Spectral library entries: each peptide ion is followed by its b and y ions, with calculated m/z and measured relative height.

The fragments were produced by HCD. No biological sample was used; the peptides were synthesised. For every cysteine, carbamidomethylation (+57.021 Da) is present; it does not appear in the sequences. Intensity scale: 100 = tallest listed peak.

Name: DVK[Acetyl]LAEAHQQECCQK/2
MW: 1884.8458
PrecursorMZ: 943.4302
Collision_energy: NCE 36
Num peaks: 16
147.1128 4 y1
215.1026 16 b2
275.1714 4 y2
385.2082 100 b3
435.2020 17 y3
498.2922 16 b4
559.2293 5 y8 2+
595.2327 24 y4
724.2753 8 y5
852.3339 18 y6
980.3925 16 y7
1117.4513 29 y8
1188.4884 16 y9
1317.5310 15 y10
1388.5681 25 y11
1501.6522 13 y12

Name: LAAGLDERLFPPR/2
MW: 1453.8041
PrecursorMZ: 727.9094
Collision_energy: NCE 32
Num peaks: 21
175.1190 19 y1
185.1284 13 b2
256.1656 3 b3
272.1717 3 y2
313.1870 3 b4
369.2245 34 y3
393.2427 13 y6 2+
457.7640 100 y7 2+
516.2929 9 y4
541.2980 3 b6
600.3302 3 y10 2+
629.3770 9 y5
635.8488 8 y11 2+
671.3673 4 y12 2+
785.4781 3 y6
826.4418 4 b8
914.5207 4 y7
939.5258 4 b9
1086.5942 30 b10
1183.6470 3 b11
1280.6997 3 b12

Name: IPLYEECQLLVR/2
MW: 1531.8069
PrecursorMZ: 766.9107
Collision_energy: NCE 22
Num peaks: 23
175.1190 8 y1
211.1441 12 b2
274.1874 7 y2
324.2282 10 b3
387.2714 6 y3
487.2915 6 b4
500.3555 3 y4
605.3002 2 y9 2+
616.3341 6 b5
628.4141 3 y5
661.8423 6 y10 2+
710.3687 100 y11 2+
745.3767 6 b6
788.4447 7 y6
917.4873 12 y7
1033.4659 3 b8
1046.5299 22 y8
1146.5499 4 b9
1209.5933 21 y9
1259.6340 4 b10
1322.6772 12 y10
1358.7024 4 b11
1419.7301 2 y11

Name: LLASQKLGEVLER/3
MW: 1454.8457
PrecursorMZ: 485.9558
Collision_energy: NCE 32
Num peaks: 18
175.1190 15 y1
227.1754 31 b2
298.2125 2 b3
304.1616 6 y2
417.2456 11 y3
472.2822 19 y8 2+
516.3140 15 y4
536.3115 5 y9 2+
579.8275 30 y10 2+
615.3461 83 y11 2+
641.3981 4 b6
645.3566 9 y5
671.8881 30 y12 2+
702.3781 100 y6
815.4622 87 y7
943.5571 36 y8
1071.6157 4 y9
1158.6477 3 y10